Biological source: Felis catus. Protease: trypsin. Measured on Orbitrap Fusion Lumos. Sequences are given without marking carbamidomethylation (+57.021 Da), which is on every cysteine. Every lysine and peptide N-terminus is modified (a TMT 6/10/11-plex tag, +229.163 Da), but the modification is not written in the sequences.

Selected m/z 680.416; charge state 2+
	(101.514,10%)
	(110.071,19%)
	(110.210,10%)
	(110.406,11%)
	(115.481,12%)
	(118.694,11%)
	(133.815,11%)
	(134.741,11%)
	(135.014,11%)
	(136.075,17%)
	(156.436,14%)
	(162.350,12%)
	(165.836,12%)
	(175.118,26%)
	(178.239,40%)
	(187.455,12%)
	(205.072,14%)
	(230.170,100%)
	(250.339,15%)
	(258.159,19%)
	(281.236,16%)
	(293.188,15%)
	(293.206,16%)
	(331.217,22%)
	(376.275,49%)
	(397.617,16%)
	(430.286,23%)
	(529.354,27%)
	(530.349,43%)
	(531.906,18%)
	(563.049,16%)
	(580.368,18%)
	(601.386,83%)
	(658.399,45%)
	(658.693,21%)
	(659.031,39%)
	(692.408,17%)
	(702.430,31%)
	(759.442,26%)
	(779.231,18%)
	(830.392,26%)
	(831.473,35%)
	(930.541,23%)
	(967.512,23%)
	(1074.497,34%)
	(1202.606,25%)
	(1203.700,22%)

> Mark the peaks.
* 376.28 = y1 +K
* 601.39 = y3 +PQ
* 702.43 = y4 +T
* 831.47 = y5 +E
* 930.54 = y6 +V
* 331.22 = b1 +T
* 430.29 = b2 +V
* 529.35 = b3 +V
* 658.40 = b4 +E
* 759.44 = b5 +T
* 230.17 = intact tag

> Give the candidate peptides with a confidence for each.
TVVETPQK
Assignment confidence: 0.99

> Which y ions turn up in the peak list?
y1, y3, y4, y5 and y6.